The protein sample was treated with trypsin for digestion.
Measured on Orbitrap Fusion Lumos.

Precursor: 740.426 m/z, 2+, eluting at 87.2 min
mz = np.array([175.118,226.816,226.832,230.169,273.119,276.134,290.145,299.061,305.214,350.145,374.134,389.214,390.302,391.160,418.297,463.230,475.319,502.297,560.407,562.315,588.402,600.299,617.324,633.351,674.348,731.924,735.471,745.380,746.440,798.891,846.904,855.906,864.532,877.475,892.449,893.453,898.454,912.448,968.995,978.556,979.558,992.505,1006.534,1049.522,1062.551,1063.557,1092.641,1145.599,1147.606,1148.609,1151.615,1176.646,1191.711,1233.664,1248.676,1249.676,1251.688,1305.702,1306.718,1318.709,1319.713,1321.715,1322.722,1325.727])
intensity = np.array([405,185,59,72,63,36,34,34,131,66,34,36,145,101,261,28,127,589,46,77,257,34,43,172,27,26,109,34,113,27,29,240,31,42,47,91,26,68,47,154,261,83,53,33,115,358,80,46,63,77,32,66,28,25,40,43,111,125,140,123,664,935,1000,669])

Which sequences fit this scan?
{"[+304.2071]-IGIFQDLVDR": "99%"}

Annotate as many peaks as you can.
175.12	y1
273.12	y2-17
290.15	y2
305.21	whole tag
389.21	y3
390.30	a1
391.16	FQD internal
418.30	b1
475.32	b2
502.30	y4
560.41	a3
588.40	b3
600.30	y5-17
617.32	y5
735.47	b4
745.38	y6
892.45	y7
978.56	b6
1062.55	y9